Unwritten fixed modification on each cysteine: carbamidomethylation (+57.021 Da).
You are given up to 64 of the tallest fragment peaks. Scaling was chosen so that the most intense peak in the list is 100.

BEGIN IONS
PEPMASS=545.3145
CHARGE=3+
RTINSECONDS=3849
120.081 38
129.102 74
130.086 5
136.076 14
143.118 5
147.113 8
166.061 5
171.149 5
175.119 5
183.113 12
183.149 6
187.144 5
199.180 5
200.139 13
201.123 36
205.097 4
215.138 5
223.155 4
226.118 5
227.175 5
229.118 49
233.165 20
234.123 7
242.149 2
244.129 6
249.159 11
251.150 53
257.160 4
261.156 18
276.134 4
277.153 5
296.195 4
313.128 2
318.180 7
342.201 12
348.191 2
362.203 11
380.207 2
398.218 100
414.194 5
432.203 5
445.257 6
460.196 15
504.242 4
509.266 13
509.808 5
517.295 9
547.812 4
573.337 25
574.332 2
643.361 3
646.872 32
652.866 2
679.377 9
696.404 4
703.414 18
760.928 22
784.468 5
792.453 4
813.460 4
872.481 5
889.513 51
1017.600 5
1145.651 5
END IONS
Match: IDLFGAKPLGIFTNK [99%]
Share of listed intensity explained: 57%
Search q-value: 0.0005
Protein: Small ribosomal subunit protein mS31 (PSYICH_LOCUS6676, A0A9P0GDX9)
Residues: 231-245
Organism: Psylliodes chrysocephalus
Precursor neutral mass: 1632.922 Da
Order taken from the database: G5-A6, G10-I11
Fragment annotation:
m/z 120.081: F immonium
m/z 129.102: y1-H2O
m/z 130.086: y1-NH3
m/z 147.113: y1
m/z 200.139: int(AK)
m/z 201.123: a2
m/z 205.097: int(FG)
m/z 229.118: b2
m/z 244.129: y2-NH3
m/z 257.160: int(GAK)
m/z 261.156: y2
m/z 276.134: int(FGA)
m/z 318.180: int(LFG)
m/z 342.201: b3
m/z 362.203: y3
m/z 445.257: y8++
m/z 509.266: y4
m/z 573.337: y11++
m/z 646.872: y12++
m/z 679.377: y6
m/z 703.414: y13++
m/z 760.928: y14++
m/z 792.453: y7
m/z 872.481: y8-NH3
m/z 889.513: y8
m/z 1017.600: y9

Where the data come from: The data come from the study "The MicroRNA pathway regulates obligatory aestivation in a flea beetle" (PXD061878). The analysed material came from Psylliodes chrysocephalus. Recorded for this sample: material: whole body, adult females (pool of 4). The digesting enzyme was trypsin. Fragmentation: HCD; instrument: Q Exactive.